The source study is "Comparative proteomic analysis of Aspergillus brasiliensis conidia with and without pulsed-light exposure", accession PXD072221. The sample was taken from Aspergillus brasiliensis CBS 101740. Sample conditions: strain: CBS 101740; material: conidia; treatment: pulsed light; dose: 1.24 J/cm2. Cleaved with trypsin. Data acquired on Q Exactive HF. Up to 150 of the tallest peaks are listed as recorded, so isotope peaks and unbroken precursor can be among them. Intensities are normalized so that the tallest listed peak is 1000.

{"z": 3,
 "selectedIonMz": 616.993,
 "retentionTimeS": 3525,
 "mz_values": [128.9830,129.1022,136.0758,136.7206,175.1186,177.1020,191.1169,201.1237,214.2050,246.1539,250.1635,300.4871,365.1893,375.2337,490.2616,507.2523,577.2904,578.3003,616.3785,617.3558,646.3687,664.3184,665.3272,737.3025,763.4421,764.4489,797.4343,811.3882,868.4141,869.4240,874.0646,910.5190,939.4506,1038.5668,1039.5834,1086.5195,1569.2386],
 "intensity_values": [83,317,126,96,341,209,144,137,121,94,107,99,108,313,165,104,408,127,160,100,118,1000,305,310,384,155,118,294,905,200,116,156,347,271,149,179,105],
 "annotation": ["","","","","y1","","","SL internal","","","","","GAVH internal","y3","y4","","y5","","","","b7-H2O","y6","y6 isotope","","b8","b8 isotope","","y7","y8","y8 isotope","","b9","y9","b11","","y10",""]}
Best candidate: IGAVHSVVFAGFSSDSLR, confident, 99%
Mods: none; Chemical formula: C83H129N23O25; Intensity explained: 68%; Cleavages seen: 9 of 17; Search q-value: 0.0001; From protein: Acetyl-coenzyme A synthetase (ASPBRDRAFT_43884, A0A1L9UH34); Residues: 175-192; Taxon: Aspergillus brasiliensis; Stretches of unproven order: I1-V8, S16-L17